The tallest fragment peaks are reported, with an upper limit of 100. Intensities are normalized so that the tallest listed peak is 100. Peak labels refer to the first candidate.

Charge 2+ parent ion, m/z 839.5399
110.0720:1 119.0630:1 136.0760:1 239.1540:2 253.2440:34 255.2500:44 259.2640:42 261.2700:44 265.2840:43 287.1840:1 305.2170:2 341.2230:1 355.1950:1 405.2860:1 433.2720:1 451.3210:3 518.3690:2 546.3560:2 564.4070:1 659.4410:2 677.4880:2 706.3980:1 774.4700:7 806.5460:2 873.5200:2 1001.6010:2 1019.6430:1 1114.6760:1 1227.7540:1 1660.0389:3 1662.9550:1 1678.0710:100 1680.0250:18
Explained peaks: y1 +K[TMTpro] 451.3210, y2 +L 564.4070, y3 +L 677.4880, y6 +DVQ 1019.6430, b1 +[TMTpro]-Q 433.2720, b2 +L 546.3560, b3 +L 659.4410, b4 +D 774.4700, b6 +VQ 1001.6010, b7 +L 1114.6760, b8 +L 1227.7540, a2 518.3690, prec 1678.0710, tag ion 305.2170
Putative peptide: [TMTpro]-QLLDVQLLK[TMTpro], fairly confident, 90%
PTMs: a TMTpro tag on the N-terminus and a TMTpro tag on K9 | Formula: C65[13C]14H138N14[15N]4O20 | Mass error: -2.0 ppm | Bonds covered: 7 of 8 | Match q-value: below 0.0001 | Residues the ladder does not order: V5-Q6

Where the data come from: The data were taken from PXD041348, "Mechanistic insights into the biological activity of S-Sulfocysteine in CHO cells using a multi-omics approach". The sample was obtained from Cricetulus griseus. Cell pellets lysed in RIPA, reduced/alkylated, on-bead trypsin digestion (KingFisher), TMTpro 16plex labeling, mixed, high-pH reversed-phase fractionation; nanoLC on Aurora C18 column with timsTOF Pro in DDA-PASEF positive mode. The sample: run type: fraction series; strain: CHO-K1 GS; material: cells; extract: tryptic peptides, high pH reversed-phase fraction; fraction: fraction 4. Digestion of the proteins employed trypsin. Instrument of acquisition: timsTOF Pro.